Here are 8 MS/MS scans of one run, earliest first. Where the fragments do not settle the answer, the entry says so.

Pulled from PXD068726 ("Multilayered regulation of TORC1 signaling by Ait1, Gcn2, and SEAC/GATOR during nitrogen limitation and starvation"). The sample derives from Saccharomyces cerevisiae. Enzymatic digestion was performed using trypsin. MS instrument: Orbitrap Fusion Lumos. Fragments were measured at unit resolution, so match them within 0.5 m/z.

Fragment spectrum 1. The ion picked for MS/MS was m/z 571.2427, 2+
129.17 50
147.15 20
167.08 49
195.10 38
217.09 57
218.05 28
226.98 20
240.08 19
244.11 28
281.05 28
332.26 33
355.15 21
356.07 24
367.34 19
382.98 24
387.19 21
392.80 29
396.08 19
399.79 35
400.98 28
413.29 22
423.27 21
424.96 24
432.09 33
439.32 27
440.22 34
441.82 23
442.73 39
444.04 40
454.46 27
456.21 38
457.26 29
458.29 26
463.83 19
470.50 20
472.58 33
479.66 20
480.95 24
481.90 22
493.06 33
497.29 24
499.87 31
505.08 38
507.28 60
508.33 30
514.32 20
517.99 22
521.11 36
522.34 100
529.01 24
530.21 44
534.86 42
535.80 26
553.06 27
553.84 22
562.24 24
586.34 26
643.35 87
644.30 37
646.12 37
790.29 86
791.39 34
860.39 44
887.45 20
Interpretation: SS[+79.9663]PFGGSSHAK
Match probability: 75%
Competing matches: S[+79.9663]SPFGGSSHAK - 20%
The doubt is over which residue is modified.
What each peak is, assuming the first: {"prec-H3PO4^2": 522.34, "y7": 643.35, "y8": 790.29, "y1-H2O": 129.17, "y7 iso1": 644.30, "y8 iso1": 791.39, "y6": 586.34, "prec-H2O^2": 562.24, "y3": 355.15, "y1": 147.15, "y9": 887.45, "a2": 226.98}

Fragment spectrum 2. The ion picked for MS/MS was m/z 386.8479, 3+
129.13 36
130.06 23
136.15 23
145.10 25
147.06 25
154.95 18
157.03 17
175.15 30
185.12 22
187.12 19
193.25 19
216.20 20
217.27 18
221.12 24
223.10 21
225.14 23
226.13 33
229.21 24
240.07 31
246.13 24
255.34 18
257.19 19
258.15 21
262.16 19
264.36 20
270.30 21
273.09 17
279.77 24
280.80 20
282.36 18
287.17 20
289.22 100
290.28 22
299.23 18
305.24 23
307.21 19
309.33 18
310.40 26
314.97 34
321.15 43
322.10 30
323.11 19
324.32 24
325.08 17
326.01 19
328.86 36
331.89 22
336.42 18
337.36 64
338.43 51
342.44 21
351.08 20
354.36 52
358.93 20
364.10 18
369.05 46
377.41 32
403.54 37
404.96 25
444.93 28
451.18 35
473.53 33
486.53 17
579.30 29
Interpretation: ATT[+79.9663]PEKFER
Match probability: 80%
Competing matches: AT[+79.9663]TPEKFER - 20%
The doubt is over which residue is modified.
What each peak is, assuming the first: {"prec-H3PO4^3": 354.36, "y6^2": 403.54, "b4 or y3": 451.18, "b4^2": 226.13, "y1": 175.15, "y4": 579.30, "a2": 145.10, "y2-NH3": 287.17}

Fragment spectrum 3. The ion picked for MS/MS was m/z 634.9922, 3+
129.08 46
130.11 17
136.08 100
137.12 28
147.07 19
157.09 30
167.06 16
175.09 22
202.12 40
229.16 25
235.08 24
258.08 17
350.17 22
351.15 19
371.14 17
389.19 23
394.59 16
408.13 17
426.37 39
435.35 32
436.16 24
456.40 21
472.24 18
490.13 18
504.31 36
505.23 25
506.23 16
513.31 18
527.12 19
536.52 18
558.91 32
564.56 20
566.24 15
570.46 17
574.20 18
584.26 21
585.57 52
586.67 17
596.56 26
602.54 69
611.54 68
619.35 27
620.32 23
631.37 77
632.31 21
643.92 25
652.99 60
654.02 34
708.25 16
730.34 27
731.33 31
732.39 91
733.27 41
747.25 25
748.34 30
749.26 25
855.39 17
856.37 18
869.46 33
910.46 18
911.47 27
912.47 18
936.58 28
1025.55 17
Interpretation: LDGSKT[+79.9663]PVGVHTGSALQR
Match probability: 85%
Competing matches: LDGS[+79.9663]KTPVGVHTGSALQR - 15%
The doubt is over which residue is modified.
What each peak is, assuming the first: {"y7": 732.39, "y6": 631.37, "prec-H3PO4^3": 602.54, "y12^2": 611.54, "y13-H3PO4^2": 652.99, "y7 iso1": 733.27, "y8": 869.46, "y8^2": 435.35, "y16^3": 558.91, "y1-H2O": 157.09, "b10-H3PO4": 936.58, "b2": 229.16, "y1": 175.09, "b6-H3PO4": 584.26, "y6 iso1": 632.31, "y10^2": 513.31, "y5": 574.20, "y12^3": 408.13, "a3": 258.08, "y10": 1025.55}

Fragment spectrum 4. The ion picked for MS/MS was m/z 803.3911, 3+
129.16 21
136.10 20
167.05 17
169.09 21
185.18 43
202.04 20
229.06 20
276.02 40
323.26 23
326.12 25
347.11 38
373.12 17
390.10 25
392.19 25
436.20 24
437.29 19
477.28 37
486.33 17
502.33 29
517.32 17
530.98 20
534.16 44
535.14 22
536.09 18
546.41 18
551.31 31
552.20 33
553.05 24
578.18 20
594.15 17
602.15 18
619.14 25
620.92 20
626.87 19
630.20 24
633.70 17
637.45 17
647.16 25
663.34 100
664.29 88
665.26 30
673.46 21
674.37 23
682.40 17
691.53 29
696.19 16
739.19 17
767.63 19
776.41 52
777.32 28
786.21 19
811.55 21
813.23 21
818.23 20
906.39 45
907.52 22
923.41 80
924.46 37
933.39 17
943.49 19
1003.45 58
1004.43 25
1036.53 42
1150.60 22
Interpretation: FQAVPKPTSNAS[+79.9663]PPPASSGFNAR
Match probability: 45%
Competing matches: FQAVPKPT[+79.9663]SNASPPPASSGFNAR - 20%; FQAVPKPTS[+79.9663]NASPPPASSGFNAR - 20%
The doubt is over which residue is modified.
What each peak is, assuming the first: {"b18^2": 923.41, "y10": 1003.45, "y9": 906.39, "b2": 276.02, "b3": 347.11, "y10^2": 502.33, "y6^2": 326.12, "y10 iso1": 1004.43, "y9 iso1": 907.52, "y2-NH3": 229.06, "y13-H3PO4^2": 620.92, "y18^2": 933.39}

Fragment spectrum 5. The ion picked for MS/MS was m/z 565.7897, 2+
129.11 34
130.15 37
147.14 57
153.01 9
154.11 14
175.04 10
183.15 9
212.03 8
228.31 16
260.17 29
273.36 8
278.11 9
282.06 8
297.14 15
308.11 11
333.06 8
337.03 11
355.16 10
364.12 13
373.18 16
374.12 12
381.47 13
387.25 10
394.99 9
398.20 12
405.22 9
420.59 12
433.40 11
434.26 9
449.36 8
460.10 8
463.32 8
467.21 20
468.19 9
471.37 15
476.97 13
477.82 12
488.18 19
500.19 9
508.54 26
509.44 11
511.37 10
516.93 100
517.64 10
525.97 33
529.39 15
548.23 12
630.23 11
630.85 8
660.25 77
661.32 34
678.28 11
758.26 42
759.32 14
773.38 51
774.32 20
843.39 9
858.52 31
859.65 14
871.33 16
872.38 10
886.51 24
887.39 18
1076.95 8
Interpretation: RAS[+79.9663]TFDLLK
Match probability: 90%
Competing matches: RAST[+79.9663]FDLLK - 10%
The doubt is over which residue is modified.
What each peak is, assuming the first: {"prec-H3PO4^2": 516.93, "b6-H3PO4": 660.25, "y1": 147.14, "b7-H3PO4": 773.38, "b6": 758.26, "b6-H3PO4 iso1": 661.32, "a1": 129.11, "y2": 260.17, "b8-H3PO4": 886.51, "b7-H3PO4 iso1": 774.32, "y4 or y8^2": 488.18, "y3": 373.18, "b7": 871.33, "b3-H3PO4": 297.14, "b6 iso1": 759.32, "b4-H3PO4": 398.20, "b7 iso1": 872.38, "b7-H3PO4^2": 387.25, "y3-H2O": 355.16, "a7": 843.39, "b3": 394.99, "b5-H3PO4^2": 273.36}

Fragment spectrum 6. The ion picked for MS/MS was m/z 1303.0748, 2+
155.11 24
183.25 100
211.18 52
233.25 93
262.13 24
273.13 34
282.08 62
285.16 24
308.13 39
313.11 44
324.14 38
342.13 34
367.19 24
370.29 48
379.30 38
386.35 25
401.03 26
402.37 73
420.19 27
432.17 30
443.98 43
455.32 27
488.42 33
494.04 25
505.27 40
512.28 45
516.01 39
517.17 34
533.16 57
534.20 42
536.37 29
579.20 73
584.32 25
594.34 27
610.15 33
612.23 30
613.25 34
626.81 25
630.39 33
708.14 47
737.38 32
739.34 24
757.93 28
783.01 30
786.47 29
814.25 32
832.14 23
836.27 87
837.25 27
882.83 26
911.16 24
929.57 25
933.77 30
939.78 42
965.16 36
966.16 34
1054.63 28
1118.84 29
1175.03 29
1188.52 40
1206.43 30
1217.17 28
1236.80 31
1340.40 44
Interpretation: LFGTNPIAET[+79.9663]EESGNEKEEESSK
Match probability: 50%
Competing matches: LFGTNPIAETEES[+79.9663]GNEKEEESSK - 35%
The doubt is over which residue is modified.
What each peak is, assuming the first: {"y7": 836.27, "y5": 579.20, "b5": 533.16, "y6": 708.14, "b18-H3PO4^2 or y8": 965.16, "b6-NH3": 613.25, "b8": 814.25, "y4-H2O": 432.17, "y14-H3PO4^2": 783.01, "b6-H2O": 612.23, "y11-NH3": 1206.43, "y7 iso1": 837.25, "b4-H2O": 401.03, "y16-H3PO4^2": 882.83}

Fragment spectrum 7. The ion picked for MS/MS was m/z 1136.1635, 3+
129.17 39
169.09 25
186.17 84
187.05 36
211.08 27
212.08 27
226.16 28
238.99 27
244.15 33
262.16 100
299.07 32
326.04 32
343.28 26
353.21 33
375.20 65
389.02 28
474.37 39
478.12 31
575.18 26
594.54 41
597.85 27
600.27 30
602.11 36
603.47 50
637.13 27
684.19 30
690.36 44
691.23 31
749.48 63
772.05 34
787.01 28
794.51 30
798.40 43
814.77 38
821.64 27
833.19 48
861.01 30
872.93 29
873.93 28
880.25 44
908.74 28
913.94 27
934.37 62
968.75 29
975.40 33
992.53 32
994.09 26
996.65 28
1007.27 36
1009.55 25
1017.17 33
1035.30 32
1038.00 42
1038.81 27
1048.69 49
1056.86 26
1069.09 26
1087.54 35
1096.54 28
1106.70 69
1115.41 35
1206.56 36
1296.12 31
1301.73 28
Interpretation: NVNNNKNDSNDDNNGNNNNDASNLMESVLDK
Match probability: 90%
What each peak is: {"y2": 262.16, "a2": 186.17, "y3": 375.20, "y8": 934.37, "y9": 1048.69, "y6": 690.36, "b7": 798.40, "y4": 474.37, "y11": 1206.56, "y18^2": 975.40, "b10-H2O": 1096.54, "b14^2": 787.01}

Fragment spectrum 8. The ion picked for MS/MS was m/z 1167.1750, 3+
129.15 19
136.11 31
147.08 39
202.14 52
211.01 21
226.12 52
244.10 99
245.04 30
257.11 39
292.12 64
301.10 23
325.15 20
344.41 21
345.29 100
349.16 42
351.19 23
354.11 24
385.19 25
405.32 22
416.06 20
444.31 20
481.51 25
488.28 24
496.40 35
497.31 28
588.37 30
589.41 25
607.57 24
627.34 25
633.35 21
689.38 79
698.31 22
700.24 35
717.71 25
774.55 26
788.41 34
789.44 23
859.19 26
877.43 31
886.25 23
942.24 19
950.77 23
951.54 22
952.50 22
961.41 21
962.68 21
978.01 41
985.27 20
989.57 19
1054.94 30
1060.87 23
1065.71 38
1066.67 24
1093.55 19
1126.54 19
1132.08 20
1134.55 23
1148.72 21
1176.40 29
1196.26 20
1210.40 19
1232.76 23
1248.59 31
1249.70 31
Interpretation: YQLSNANSTMVENDENDDINS[+79.9663]NYVGSTVTPK
Match probability: 55%
Competing matches: YQLSNANS[+79.9663]TMVENDENDDINSNYVGSTVTPK - 20%; YQLSNANST[+79.9663]MVENDENDDINSNYVGSTVTPK - 10%
The doubt is over which residue is modified.
What each peak is, assuming the first: {"y3": 345.29, "y2": 244.10, "y7": 689.38, "b2": 292.12, "y2-H2O": 226.12, "y1": 147.08, "y10": 1065.71, "y8": 788.41, "y12-H3PO4": 1248.59, "Y immonium": 136.11, "y10 iso1": 1066.67, "y8 iso1": 789.44, "y9": 951.54, "b3": 405.32, "b9-H2O": 961.41, "y4": 444.31, "y1-H2O": 129.15}